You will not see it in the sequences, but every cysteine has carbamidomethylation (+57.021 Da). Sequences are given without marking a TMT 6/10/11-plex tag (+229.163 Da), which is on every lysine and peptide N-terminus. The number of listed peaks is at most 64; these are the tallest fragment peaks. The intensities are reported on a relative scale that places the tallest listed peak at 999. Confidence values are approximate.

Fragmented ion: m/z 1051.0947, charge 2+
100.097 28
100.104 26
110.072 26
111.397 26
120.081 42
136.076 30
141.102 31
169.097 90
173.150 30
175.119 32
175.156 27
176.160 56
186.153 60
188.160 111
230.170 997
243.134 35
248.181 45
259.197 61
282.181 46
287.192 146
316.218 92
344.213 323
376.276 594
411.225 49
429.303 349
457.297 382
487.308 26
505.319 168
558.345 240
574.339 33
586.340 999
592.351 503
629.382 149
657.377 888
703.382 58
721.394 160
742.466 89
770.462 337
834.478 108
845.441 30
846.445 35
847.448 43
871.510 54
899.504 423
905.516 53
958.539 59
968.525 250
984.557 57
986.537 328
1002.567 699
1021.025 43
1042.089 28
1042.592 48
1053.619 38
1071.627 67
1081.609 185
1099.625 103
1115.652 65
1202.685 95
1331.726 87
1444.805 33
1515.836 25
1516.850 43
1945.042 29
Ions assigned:
mz,ion
376.276,y1 +K
505.319,y2 +E
592.351,y3 +S
721.394,y4 +E
834.478,y5 +L
905.516,y6 +A
1002.567,y7 +P
1115.652,y8 +L
1202.685,y9 +S
1331.726,y10 +E
1444.805,y11 +I
1515.836,y12 +A
287.192,b1 +G
344.213,b2 +G
457.297,b3 +L
586.340,b4 +E
657.377,b5 +A
770.462,b6 +I
899.504,b7 +E
986.537,b8 +S
1099.625,b9 +L
487.308,y2-18
574.339,y3-18
703.382,y4-18
984.557,y7-18
968.525,b8-18
1081.609,b9-18
259.197,a1
316.218,a2
429.303,a3
558.345,a4
629.382,a5
742.466,a6
871.510,a7
958.539,a8
1071.627,a9
1042.089,parent-18^2
141.102,internal PA-28
169.097,internal PA
243.134,internal LE
282.181,internal LPA
411.225,internal PALE
230.170,tag ion
1042.592,parent-18^2 M+1
1516.850,y12 M+1
Candidates:
1. GGLEAIESLPALESEK, secure
Modifications: only the fixed ones | Molecular formula: C87[13C]8H159N19[15N]2O31 | Monoisotopic mass: 2100.1720 Da | Matched intensity: 93% | Bond coverage: 15 of 15 | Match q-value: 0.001 | Organism: Mus musculus | Precursor neutral mass: 2100.175 Da

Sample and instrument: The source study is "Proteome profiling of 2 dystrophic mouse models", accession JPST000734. Sampled organism(s): Mus musculus. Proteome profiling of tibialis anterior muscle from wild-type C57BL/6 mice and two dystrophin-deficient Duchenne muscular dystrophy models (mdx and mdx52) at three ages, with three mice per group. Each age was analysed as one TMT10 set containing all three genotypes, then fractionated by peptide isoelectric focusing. Experimental condition: strain: C57BL/6 background; material: tibialis anterior muscle; health: mixed: healthy and Duchenne muscular dystrophy models; multiplexed genotypes: wild type, mdx, mdx52 (3 mice each); fraction: IEF fraction 26. Digestion protease: trypsin. Mass spectrometer Q Exactive, fragmentation HCD.